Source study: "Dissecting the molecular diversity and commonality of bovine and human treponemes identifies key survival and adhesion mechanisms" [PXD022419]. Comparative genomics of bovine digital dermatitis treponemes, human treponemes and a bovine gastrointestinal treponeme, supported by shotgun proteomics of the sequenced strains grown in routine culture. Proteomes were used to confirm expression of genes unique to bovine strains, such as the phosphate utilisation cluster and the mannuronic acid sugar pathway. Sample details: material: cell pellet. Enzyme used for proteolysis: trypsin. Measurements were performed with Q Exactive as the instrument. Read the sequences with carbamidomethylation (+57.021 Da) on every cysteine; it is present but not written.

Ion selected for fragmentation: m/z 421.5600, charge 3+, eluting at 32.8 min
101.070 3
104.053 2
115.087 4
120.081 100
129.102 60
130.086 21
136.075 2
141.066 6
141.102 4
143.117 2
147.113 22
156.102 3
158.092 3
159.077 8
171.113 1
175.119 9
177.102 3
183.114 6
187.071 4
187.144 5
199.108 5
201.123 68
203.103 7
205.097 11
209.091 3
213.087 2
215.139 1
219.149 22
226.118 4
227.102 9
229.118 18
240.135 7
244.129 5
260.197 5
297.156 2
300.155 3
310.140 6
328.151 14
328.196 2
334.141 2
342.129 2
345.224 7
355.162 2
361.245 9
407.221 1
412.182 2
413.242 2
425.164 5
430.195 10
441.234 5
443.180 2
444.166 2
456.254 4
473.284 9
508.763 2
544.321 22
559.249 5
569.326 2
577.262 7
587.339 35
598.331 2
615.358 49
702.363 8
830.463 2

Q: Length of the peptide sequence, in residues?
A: Residue count: 11.

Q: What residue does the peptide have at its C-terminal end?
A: K, lysine.

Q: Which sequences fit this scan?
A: VFGEKDPETLK
Posterior probability: 99%
Other possibilities: n/a

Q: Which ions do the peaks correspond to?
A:
120.081 → Imm-F
129.102 → y1-H2O
130.086 → y1-NH3
147.113 → y1
219.149 → a2
260.197 → y2
310.140 → int PET-H2O
328.151 → int PET
334.141 → int FGE
342.129 → int DPE
361.245 → y3
407.221 → y7-NH3^2+
430.195 → int GEKD
441.234 → int PETL
443.180 → int DPET
508.763 → y9^2+
569.326 → y5-H2O
587.339 → y5
702.363 → y6
830.463 → y7
Apparently also in the isolation window: DLAAQGLR [z=2] - y1 175.119, b2 229.118, b3 300.155, y3 345.224, y4 473.284, y5 544.321, y6 615.358